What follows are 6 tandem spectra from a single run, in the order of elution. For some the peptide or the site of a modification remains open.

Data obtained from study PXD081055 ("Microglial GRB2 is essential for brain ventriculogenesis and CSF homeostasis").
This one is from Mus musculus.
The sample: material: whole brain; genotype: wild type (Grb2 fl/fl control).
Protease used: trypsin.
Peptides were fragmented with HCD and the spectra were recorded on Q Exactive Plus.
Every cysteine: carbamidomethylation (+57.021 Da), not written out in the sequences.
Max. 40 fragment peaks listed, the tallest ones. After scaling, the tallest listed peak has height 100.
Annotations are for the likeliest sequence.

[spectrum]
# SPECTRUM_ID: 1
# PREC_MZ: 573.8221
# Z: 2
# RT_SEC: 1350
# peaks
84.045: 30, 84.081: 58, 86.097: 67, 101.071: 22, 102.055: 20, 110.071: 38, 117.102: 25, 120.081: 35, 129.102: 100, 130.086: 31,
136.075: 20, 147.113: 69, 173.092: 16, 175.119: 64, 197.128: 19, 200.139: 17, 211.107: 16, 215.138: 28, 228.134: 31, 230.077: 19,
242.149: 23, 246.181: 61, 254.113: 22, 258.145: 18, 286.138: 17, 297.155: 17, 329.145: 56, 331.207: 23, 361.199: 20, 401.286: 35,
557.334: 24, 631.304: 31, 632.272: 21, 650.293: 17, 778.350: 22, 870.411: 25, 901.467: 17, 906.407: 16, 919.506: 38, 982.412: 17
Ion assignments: y1 (147.11), y2 (246.18), y8 (919.51), b2 (228.13), b8 (901.47), y1-H2O (129.10), y1-NH3 (130.09), b2-NH3 (211.11), b3-H2O (297.16), a2 (200.14), imm. E-H2O (84.05), imm. K-NH3 (84.08), imm. L/I (86.10), imm. Q (101.07), imm. E (102.06)
ID: VQSLTKEDVK (very likely)
Mass error: +0.4 ppm
Stretches of unproven order: V1-Q2, S3-D8

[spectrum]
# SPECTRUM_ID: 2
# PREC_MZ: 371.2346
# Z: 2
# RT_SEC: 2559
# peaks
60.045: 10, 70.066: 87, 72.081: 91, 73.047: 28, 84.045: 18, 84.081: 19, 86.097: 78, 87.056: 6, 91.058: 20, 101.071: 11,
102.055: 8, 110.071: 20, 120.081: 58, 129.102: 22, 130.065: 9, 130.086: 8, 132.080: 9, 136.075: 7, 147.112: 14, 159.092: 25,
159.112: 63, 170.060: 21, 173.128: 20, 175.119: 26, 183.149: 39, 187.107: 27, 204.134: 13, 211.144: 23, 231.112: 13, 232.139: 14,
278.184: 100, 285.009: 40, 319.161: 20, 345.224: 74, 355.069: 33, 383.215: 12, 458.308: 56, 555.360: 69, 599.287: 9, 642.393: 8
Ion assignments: y1 (175.12), y2 (232.14), y3 (345.22), y4 (458.31), y5 (555.36), y5^2+ (278.18), y6 (642.39), b2 (187.11), a2 (159.11), internal PL-CO (183.15), internal PL (211.14), imm. S (60.05), imm. P (70.07), imm. V (72.08), imm. L/I (86.10)
ID: VSPLIGR (near certain)
Mass error: +0.2 ppm
Stretches of unproven order: none

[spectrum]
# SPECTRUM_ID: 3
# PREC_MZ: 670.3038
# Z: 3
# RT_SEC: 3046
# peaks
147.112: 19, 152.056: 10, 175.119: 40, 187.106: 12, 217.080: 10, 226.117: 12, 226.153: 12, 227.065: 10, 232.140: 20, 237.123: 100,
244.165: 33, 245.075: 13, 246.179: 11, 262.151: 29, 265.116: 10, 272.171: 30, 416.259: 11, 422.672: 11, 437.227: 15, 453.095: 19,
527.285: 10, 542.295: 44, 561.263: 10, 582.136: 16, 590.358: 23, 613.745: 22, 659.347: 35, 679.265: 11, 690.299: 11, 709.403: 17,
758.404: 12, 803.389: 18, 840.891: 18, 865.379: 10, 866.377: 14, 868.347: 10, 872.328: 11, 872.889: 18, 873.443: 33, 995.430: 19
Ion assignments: y1 (147.11), y2 (246.18), y8 (873.44), y8^2+ (437.23), y16^2+ (872.89), b2 (265.12), y16-CH4SO^2+ (840.89), a2 (237.12)
ID: TYPGVM[Oxidation]HSSCPQEMAAVK (toss-up)

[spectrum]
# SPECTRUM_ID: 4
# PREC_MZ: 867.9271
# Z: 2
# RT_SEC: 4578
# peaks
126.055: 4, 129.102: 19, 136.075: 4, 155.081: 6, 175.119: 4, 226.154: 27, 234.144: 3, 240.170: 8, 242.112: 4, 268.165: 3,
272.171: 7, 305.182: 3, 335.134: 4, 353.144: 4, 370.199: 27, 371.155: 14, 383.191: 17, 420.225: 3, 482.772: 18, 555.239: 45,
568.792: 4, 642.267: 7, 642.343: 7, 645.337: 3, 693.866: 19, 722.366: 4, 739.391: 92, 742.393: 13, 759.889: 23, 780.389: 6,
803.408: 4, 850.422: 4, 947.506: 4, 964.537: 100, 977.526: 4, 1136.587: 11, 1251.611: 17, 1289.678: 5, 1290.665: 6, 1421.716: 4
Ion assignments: y1 (175.12), y2 (272.17), y5 (642.34), y6 (739.39), y8 (964.54), y8^2+ (482.77), y10 (1136.59), y10^2+ (568.79), y11 (1251.61), y13 (1421.72), y14^2+ (759.89), y15^2+ (803.41), b4 (371.16), y6-NH3 (722.37), y8-NH3 (947.51), b4-H2O (353.14), internal PG (155.08), internal PK (226.15), internal SPG (242.11), internal PGI (268.17), internal PGID (383.19), internal PGIDGD (555.24)
ID: [Acetyl]-SSPGIDGDPKPPCLPR (near certain)
Mass error: -0.6 ppm
Stretches of unproven order: G7-D8, P9-K10, P12-L14

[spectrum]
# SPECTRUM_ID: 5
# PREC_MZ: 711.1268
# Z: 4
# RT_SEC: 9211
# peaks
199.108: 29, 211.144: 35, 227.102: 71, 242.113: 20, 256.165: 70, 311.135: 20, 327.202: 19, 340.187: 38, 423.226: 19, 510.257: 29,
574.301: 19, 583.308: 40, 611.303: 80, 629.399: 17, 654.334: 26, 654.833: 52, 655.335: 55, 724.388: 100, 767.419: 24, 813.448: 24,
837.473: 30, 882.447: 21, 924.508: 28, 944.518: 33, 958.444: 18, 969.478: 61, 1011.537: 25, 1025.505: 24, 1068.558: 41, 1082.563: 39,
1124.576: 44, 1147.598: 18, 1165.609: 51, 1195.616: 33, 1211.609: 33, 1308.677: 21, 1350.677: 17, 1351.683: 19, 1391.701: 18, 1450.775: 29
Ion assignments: y3 (423.23), y4 (510.26), y5 (611.30), y6 (724.39), y7 (837.47), y8 (924.51), y9 (1011.54), y10 (1068.56), y11 (1165.61), y11^2+ (583.31), y13 (1391.70), b3 (256.17), b4 (327.20), b15 (1450.78), y11-H2O (1147.60), y11-H2O^2+ (574.30), internal PE-CO (199.11), internal PE (227.10), internal PGS (242.11)
ID: AALAGGTTMIIDHVVPEPGSSLLTSFEK (very likely)
Mass error: +5.3 ppm
Stretches of unproven order: A1-L3, G5-V15, P16-E17, F26-K28

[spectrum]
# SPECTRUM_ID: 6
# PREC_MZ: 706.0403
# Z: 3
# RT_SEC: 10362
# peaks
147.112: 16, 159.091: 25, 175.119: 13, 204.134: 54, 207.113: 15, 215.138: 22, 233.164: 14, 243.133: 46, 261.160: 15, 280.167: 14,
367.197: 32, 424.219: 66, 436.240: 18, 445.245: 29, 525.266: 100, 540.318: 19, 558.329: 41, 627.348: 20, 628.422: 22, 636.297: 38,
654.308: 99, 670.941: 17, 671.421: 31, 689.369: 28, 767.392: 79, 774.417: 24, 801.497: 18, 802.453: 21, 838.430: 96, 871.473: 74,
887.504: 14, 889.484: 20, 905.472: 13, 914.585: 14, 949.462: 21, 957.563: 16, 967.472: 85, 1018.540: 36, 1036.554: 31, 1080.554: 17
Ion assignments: y1 (147.11), y2 (204.13), y3 (367.20), y4 (424.22), y5 (525.27), y6 (654.31), y7 (767.39), y8 (838.43), y9 (967.47), y10 (1080.55), b5 (558.33), b7 (802.45), b8 (889.48), b9 (1036.55), y6-H2O (636.30), y9-H2O (949.46), b5-H2O (540.32), b8-H2O (871.47), b9-H2O (1018.54), internal LE-CO (215.14), internal FL-CO (233.16), internal LE (243.13), internal FL (261.16), internal PTVF (445.25), internal PTVFLM (689.37)
ID: IPTVFLMSFLEALETGYGK (near certain)
Mass error: +1.3 ppm
Stretches of unproven order: I1-F5, L6-M7